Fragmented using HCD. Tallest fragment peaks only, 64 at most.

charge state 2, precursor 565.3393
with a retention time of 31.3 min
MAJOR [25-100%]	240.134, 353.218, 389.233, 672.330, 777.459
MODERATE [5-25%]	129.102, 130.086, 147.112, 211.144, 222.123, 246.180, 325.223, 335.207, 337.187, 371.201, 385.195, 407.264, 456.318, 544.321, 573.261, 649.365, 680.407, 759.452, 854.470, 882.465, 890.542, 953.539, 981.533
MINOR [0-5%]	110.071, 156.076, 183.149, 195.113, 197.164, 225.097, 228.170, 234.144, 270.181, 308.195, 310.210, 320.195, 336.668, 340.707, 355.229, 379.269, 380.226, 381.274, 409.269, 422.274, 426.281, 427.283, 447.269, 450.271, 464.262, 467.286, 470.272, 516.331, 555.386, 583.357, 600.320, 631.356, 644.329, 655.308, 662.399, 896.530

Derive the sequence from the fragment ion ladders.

The precursor at m/z 565.3393, charge 2+, has a neutral mass of 1128.664 Da.

The y series is read from the C-terminus and starts from water plus a proton (19.018):
y1 147.112: +128.094 = K
y2 234.144: +87.032 = S
y3 371.201: +137.057 = H
y4 470.272: +99.071 = V
y5 583.357: +113.085 = L/I
y6 680.407: +97.050 = P
y7 777.459: +97.052 = P
y8 890.542: +113.083 = L/I
Taking the last y ion from MH+ leaves 239.13 = unidentified residues

b-ion series, N-terminus onward, starting at 1.007 (a proton):
b 240.134: +239.127 = unidentified residues
b 353.218: +113.084 = L/I
b 450.271: +97.053 = P
b 896.530: +446.259 = unidentified residues
The last b ion falls 215.13 short of MH+ minus water, which corresponds to possibly K + S (order not shown)

The steps fix [239.127]LPPLVHSK, where a mass stands for residues that they leave open. Mass does not tell L from I, so L stands for either.

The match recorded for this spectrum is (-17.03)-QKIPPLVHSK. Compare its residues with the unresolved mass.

239.127 Da is (-17.03)-QK, whose residues add up to 239.127.
Peptide mass: 1128.666 Da (calculated).

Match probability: 99%
Labelled peaks:
- immonium H, 110.071
- y1-H2O, 129.102
- y1-NH3, 130.086
- y1, 147.112
- internal IP-CO, 183.149
- internal PP, 195.113
- internal IP, 211.144
- b2-H2O, 222.123
- internal HS, 225.097
- y2, 234.144
- b2, 240.134
- internal IPP, 308.195
- internal PLV, 310.210
- a3, 325.223
- b3-H2O, 335.207
- y6^2+, 340.707
- b3, 353.218
- y3, 371.201
- y7-H2O^2+, 380.226
- y7^2+, 389.233
- internal PPLV, 407.264
- a4, 422.274
- internal PLVH, 447.269
- b4, 450.271
- y4, 470.272
- internal PPLVH, 544.321
- y5, 583.357
- internal PPLVHS, 631.356
- y6-H2O, 662.399
- y6, 680.407
- y7-H2O, 759.452
- y7, 777.459
- y8, 890.542
- b8, 896.530